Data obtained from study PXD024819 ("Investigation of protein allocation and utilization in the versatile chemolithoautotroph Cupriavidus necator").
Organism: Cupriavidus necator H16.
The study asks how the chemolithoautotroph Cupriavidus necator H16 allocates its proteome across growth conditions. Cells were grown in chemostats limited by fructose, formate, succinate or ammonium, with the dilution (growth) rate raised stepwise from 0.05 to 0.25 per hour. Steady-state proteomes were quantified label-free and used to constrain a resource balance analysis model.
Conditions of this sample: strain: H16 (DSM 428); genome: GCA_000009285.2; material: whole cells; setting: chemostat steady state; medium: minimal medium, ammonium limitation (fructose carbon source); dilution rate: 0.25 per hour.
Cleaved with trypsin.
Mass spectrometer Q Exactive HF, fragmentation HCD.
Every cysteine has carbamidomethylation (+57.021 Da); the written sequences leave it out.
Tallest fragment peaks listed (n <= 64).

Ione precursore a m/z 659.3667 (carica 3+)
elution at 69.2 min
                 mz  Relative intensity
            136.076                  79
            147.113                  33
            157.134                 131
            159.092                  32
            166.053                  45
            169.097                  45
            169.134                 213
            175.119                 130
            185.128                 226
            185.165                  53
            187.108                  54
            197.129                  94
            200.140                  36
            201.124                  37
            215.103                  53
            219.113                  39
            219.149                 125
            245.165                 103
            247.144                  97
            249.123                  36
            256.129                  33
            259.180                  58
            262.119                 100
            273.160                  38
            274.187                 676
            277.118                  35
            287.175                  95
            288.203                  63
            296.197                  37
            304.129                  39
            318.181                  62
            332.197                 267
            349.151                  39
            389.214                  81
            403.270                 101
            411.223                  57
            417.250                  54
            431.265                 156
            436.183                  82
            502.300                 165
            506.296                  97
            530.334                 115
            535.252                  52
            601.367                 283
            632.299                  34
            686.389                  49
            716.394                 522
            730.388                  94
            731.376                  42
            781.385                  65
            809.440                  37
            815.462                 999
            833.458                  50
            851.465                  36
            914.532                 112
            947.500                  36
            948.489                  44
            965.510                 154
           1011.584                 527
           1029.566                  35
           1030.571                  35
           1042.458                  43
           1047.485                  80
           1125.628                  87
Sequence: LAFVVSSFNPVVDVIDVR [99%]
PTMs: none; Share of listed intensity explained: 82%; Backbone bonds with an ion: 14 of 17; Protein: YncE family protein (H16_B1303, Q0K1N1); Residues: 164-181; Organism: Cupriavidus necator; Precursor neutral mass: 1975.078 Da
Fragment ions: {"815.462": "y7", "274.187": "y2", "1011.584": "y9", "716.394": "y6", "601.367": "y5", "332.197": "b3", "185.128": "b2", "169.134": "int PV-CO", "502.300": "y4", "431.265": "b4", "965.510": "b9", "157.134": "a2", "175.119": "y1", "219.149": "int FV-CO", "530.334": "b5", "914.532": "y8", "403.270": "a4", "262.119": "int FN", "247.144": "int FV", "506.296": "y9++", "197.129": "int PV", "1125.628": "y10", "436.183": "int SSFN", "389.214": "y3", "318.181": "int AFV", "411.223": "int PVVD", "417.250": "int AFVV", "187.108": "int VS", "215.103": "int VD", "833.458": "b8-H2O", "686.389": "b7-H2O", "169.097": "int VS-H2O", "948.489": "b9-NH3", "219.113": "int AF", "349.151": "int SFN", "296.197": "int PVV", "947.500": "b9-H2O", "851.465": "b8"}